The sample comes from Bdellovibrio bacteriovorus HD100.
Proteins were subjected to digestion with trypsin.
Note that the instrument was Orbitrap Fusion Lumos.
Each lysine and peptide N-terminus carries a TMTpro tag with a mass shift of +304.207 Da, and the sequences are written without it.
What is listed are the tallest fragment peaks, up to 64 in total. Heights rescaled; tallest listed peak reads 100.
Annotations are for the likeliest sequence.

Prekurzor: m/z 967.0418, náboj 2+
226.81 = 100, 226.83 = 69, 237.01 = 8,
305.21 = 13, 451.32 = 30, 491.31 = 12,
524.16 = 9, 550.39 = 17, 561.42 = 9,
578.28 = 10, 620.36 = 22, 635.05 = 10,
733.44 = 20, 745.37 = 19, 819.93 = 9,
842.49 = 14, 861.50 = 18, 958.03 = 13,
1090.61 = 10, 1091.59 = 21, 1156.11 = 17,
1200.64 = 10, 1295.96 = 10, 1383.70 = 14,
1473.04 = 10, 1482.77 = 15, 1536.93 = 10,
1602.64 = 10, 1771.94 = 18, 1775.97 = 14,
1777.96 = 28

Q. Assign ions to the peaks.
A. 451.32 = y1+ | 550.39 = y2+ | 842.49 = y4+ | 1200.64 = y7+ | 491.31 = b2+ | 620.36 = b3+ | 733.44 = b4+ | 861.50 = b5+ | 1091.59 = b7+ | 1383.70 = b9+ | 1482.77 = b10+ | 958.03 = p-H2O++ | 305.21 = cleaved tag

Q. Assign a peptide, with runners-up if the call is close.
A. SVELQTEYEVK (99%)

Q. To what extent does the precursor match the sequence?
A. The error is -0.5 ppm relative to the theoretical m/z of 967.0423.

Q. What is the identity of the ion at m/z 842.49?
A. The peak at m/z 842.49 is the ion y4+, which here means the last 4 residues (YEVK), charge 1+.

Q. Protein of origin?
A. ATP synthase subunit b (atpF, Q6MGM2), residues 60 to 70.

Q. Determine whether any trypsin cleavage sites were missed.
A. No, none.